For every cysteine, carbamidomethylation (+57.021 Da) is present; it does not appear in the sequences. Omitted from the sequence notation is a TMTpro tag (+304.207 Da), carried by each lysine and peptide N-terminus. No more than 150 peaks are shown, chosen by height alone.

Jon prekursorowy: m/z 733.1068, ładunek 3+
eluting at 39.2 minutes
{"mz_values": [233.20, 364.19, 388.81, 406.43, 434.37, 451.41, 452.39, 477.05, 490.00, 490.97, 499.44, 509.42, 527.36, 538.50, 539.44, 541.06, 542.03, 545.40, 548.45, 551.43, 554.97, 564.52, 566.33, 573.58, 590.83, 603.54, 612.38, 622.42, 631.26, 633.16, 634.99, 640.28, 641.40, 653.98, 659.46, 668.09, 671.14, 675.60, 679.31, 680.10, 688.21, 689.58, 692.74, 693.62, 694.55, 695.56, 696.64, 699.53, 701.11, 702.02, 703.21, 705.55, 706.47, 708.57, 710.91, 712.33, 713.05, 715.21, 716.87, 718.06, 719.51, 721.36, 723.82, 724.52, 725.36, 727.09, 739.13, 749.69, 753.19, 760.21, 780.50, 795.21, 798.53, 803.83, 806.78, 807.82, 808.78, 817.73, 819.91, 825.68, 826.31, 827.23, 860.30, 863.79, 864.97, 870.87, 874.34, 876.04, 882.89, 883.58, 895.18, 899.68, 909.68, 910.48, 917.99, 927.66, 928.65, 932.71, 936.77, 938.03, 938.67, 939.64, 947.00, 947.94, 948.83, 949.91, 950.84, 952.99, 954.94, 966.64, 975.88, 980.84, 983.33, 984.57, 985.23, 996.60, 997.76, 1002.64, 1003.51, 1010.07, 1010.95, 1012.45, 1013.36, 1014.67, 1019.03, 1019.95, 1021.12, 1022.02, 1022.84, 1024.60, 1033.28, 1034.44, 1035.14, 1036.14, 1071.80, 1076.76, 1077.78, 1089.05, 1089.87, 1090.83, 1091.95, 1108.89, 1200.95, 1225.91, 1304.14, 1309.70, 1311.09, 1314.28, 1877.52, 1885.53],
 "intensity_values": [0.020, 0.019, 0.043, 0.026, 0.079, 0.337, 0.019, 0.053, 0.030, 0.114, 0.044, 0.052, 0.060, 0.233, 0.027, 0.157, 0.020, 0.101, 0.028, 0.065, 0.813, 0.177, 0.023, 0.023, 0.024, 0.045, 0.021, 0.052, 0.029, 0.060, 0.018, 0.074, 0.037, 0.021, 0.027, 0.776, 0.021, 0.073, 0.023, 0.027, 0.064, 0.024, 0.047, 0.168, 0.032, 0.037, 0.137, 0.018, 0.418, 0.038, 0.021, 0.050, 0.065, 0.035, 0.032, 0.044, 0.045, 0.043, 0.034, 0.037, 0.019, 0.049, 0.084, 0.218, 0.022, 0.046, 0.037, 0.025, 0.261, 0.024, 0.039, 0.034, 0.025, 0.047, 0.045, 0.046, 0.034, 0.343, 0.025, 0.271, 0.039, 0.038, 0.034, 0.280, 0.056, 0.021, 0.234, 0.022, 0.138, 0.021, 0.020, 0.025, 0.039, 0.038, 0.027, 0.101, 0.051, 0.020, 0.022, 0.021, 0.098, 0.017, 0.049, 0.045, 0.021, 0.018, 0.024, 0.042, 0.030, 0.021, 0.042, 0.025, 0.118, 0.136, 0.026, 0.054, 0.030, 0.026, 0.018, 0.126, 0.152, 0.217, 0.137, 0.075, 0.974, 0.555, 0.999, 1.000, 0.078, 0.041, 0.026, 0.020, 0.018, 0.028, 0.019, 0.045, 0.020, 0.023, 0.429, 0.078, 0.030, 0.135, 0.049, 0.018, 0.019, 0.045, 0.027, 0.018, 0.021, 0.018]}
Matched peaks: y1 at 451.41, y2 at 564.52, y3 at 693.62, y4 at 806.78, y5 at 863.79, y7 at 1089.87, y7++ at 545.40, y9++ at 825.68, y10++ at 882.89, b1 at 434.37, b2 at 548.45, b3 at 980.84, b3++ at 490.97, b4 at 1108.89, b4++ at 554.97, b5++ at 603.54, b6++ at 668.09, b7++ at 696.64, b8++ at 753.19, b9++ at 817.73, b10++ at 874.34, y3-H2O at 675.60, a1 at 406.43, y1 isotope at 452.39, y3 isotope at 694.55, y5 isotope at 864.97
Proposed sequence: ENKQPEGLELK
Match confidence: 0.99
Alternatives: none close
Error: +2.3 ppm
Neutral mass: 2196.299 Da
Order taken from the database: none

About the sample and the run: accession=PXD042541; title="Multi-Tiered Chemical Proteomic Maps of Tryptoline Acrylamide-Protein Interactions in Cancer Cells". The biological material was derived from Homo sapiens. Conditions of this sample: strain: Ramos; material: cells. The peptides come from proteins digested with trypsin. Ion dissociation was performed by CID. Fragment m/z values are accurate only to about 0.5.